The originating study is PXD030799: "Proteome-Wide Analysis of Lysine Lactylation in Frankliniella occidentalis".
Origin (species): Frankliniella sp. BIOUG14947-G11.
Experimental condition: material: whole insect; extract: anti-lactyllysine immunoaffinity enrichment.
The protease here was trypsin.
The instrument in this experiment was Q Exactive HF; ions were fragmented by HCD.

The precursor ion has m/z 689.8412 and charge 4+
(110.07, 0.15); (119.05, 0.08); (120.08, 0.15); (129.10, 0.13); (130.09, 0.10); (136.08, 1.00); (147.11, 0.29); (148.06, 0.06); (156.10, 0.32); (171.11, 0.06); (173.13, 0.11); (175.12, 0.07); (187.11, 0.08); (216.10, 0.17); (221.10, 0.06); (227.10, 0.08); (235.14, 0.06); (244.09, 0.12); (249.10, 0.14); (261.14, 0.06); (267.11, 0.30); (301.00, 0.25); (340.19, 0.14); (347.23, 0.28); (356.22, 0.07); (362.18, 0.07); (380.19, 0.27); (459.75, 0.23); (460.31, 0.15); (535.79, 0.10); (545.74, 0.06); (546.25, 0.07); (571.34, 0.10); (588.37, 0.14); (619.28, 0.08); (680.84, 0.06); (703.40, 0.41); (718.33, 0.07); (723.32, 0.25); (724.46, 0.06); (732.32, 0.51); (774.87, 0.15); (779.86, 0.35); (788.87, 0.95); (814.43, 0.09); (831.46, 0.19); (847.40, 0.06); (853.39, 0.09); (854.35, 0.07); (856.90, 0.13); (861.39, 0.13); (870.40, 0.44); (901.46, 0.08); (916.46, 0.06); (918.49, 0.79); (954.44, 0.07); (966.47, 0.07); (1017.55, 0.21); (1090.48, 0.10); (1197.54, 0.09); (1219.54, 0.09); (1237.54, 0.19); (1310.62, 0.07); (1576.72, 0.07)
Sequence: EHITEEDVHFPELYVSQDQLK(+72.02)K
ID confidence: 90%
Modified residues: lactylation on K21
Chemical formula: C123H186N30O42
Theoretical neutral mass: 2755.3341 Da
Precursor mass error: +0.6 ppm
Source protein: Muscle-specific protein 300 kDa (LOC113208293, A0A9C6WVU9)
Location: 2194-2215
Precursor neutral mass: 2755.336 Da
Ions assigned:
(110.07, 0.15) <H immonium>; (119.05, 0.08) <?>; (120.08, 0.15) <F immonium>; (129.10, 0.13) <y1-H2O>; (130.09, 0.10) <y1-NH3>; (136.08, 1.00) <Y immonium>; (147.11, 0.29) <y1>; (148.06, 0.06) <?>; (156.10, 0.32) <?>; (171.11, 0.06) <?>; (173.13, 0.11) <?>; (175.12, 0.07) <?>; (187.11, 0.08) <int. VS>; (216.10, 0.17) <int. SQ>; (221.10, 0.06) <?>; (227.10, 0.08) <int. PE>; (235.14, 0.06) <?>; (244.09, 0.12) <int. QD>; (249.10, 0.14) <b2-H2O>; (261.14, 0.06) <?>; (267.11, 0.30) <b2>; (301.00, 0.25) <?>; (340.19, 0.14) <int. PEL>; (347.23, 0.28) <y2>; (356.22, 0.07) <?>; (362.18, 0.07) <b3-H2O>; (380.19, 0.27) <b3>; (459.75, 0.23) <y7 2+>; (460.31, 0.15) <y3>; (535.79, 0.10) <?>; (545.74, 0.06) <b9 2+>; (546.25, 0.07) <b9 2+ isotope>; (571.34, 0.10) <y4-NH3>; (588.37, 0.14) <y4>; (619.28, 0.08) <b10 2+>; (680.84, 0.06) <?>; (703.40, 0.41) <y5>; (718.33, 0.07) <?>; (723.32, 0.25) <b12-H2O 2+>; (724.46, 0.06) <?>; (732.32, 0.51) <b12 2+>; (774.87, 0.15) <?>; (779.86, 0.35) <b13-H2O 2+>; (788.87, 0.95) <b13 2+>; (814.43, 0.09) <y6-NH3>; (831.46, 0.19) <y6>; (847.40, 0.06) <?>; (853.39, 0.09) <?>; (854.35, 0.07) <b7>; (856.90, 0.13) <?>; (861.39, 0.13) <b14-H2O 2+>; (870.40, 0.44) <b14 2+>; (901.46, 0.08) <y7-NH3>; (916.46, 0.06) <?>; (918.49, 0.79) <y7>; (954.44, 0.07) <b16-H2O 2+>; (966.47, 0.07) <?>; (1017.55, 0.21) <y8>; (1090.48, 0.10) <b9>; (1197.54, 0.09) <?>; (1219.54, 0.09) <b10-H2O>; (1237.54, 0.19) <b10>; (1310.62, 0.07) <?>; (1576.72, 0.07) <b13>